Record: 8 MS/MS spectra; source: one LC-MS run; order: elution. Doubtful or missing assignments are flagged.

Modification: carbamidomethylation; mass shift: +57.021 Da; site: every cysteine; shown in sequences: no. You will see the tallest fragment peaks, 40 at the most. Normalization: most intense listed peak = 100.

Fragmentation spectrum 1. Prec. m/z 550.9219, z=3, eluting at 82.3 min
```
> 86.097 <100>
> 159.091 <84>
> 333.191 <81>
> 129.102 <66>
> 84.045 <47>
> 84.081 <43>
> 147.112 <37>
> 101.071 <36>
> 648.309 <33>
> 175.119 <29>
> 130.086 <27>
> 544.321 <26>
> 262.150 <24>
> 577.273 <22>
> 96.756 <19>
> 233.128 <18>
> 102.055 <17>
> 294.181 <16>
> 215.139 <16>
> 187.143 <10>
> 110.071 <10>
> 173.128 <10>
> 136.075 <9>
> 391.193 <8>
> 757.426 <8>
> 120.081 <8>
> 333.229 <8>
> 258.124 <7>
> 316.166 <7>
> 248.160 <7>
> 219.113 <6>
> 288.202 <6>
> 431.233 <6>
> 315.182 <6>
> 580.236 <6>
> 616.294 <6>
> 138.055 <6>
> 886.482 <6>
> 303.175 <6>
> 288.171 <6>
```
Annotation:
y1 +R 175.119
y2 +S 262.150
y3 +E 391.193
y4 +W 577.273
y5 +A 648.309
a1 101.071
immonium E-H2O 84.045
immonium K-NH3 84.081
immonium E 102.055
immonium Y 136.075
immonium W 159.091
Proposed sequence: QDQKDQPYAWESR - fairly high, 90%

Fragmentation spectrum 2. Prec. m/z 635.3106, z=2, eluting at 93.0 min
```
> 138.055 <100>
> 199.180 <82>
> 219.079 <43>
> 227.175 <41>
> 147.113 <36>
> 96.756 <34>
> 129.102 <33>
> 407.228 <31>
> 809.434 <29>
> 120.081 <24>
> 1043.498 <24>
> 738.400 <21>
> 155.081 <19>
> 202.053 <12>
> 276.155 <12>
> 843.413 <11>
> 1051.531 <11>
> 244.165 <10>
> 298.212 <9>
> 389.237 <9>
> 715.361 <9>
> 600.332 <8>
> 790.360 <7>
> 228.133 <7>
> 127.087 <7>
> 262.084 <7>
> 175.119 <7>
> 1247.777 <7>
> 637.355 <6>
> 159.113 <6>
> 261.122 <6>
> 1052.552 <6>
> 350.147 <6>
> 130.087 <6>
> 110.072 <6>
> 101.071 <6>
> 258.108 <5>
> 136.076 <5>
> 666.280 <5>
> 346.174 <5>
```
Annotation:
y1 +K 147.113
y2 +E 276.155
y3 +I 389.237
y5 +TF 637.355
y6 +T 738.400
y7 +A 809.434
y9 +NQ 1051.531
b2 +AM(ox) 219.079
y1-H2O 129.102
y1-NH3 130.087
b2-CH4SO 155.081
immonium Q 101.071
immonium F 120.081
Proposed sequence: AM(ox)NQATTFIEK - high, 99%

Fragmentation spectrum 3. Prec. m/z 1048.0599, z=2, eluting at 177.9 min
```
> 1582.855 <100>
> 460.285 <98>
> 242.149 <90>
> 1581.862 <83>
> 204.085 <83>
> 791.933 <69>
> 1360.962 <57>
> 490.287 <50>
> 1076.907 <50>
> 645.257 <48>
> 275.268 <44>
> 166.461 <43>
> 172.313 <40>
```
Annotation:
y4 460.285
y15 1581.862
b2 +LQ 242.149
y15 isotope 1582.855
Proposed sequence: LQQGSPGNNVDIAELVANKK - low, 60%

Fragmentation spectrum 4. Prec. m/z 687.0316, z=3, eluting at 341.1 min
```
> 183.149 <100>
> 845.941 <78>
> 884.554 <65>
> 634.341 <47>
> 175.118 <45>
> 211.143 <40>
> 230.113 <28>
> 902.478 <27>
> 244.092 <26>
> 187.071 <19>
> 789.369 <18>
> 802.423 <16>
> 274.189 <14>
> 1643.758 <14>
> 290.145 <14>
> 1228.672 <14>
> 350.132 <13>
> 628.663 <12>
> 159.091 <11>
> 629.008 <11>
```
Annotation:
y1 +R 175.118
y2 +D 290.145
y10 1228.672
y13++ +DFI 802.423
y14++ +S 845.941
y16+++ +PI 634.341
int SDF 350.132
Proposed sequence: ASPISDFIVVQLNQKEDR - fairly high, 90%

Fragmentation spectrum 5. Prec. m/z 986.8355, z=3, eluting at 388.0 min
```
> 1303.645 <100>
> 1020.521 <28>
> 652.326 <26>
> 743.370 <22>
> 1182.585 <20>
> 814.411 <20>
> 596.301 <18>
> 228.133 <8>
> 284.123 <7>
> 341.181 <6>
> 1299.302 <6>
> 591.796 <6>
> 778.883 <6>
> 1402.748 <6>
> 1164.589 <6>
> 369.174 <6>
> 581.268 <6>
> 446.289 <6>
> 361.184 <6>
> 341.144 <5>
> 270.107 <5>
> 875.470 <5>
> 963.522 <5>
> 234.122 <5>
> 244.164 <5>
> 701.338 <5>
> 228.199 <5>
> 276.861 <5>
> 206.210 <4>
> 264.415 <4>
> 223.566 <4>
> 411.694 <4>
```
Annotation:
y4 446.289
y9 963.522
y10 +G 1020.521
y13 +PAD 1303.645
y13++ 652.326
y14 +V 1402.748
b6 701.338
b7 +L 814.411
b11 1182.585
b11-H2O 1164.589
int IN 228.133
int PDG 270.107
int PAD 284.123
int PADG 341.144
int NFV 361.184
int PDGV 369.174
int PDGVIN 596.301
Proposed sequence: ILQECGLPDGVINFVPADGPTFGDTVVK - fairly high, 90%

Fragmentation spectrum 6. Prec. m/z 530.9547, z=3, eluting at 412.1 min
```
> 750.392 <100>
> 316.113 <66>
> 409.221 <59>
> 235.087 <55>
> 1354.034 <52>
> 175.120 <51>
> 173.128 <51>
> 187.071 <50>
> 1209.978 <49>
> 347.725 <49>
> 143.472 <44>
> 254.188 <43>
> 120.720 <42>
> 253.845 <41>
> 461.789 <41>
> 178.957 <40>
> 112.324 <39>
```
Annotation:
y1 +R 175.120
y3 +FS 409.221
y6 +NNL 750.392
b2 +AD 187.071
b3 +E 316.113
Proposed sequence: ADELVSLLNNLFSR - fairly high, 90%

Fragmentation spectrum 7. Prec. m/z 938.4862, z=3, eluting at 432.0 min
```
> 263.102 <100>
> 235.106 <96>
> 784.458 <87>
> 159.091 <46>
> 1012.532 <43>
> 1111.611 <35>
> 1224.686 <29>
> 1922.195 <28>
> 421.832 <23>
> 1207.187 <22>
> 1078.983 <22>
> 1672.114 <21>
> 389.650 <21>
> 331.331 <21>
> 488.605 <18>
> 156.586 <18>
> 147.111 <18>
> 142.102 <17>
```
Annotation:
y1 +K 147.111
y8 784.458
y10 +NN 1012.532
y11 +V 1111.611
y12 +L 1224.686
b2 +DF 263.102
a2 235.106
immonium W 159.091
Proposed sequence: DFIAAAEEVDAVTWALVNNPEVAAGLK - low, 60%

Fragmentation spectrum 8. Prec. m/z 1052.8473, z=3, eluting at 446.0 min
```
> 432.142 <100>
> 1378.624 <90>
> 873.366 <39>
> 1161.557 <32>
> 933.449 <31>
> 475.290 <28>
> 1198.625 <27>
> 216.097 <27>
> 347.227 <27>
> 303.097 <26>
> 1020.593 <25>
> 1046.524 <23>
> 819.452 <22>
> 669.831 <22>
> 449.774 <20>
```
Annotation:
y3 +SLK 347.227
y4 +Q 475.290
y8 933.449
y9 +L 1046.524
y10 +D 1161.557
y12 +GC 1378.624
b2 +(ac)-ME 303.097
b3 +E 432.142
b7 873.366
int SQ 216.097
Proposed sequence: (ac)-MEEVDNIILHTLSQIGCDLEDDVQSLK - fairly high, 90%

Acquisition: The sample was obtained from Trichoplax sp. H2. The protein sample was treated with trypsin for digestion. MS2 spectra: HCD, acquired on Q Exactive.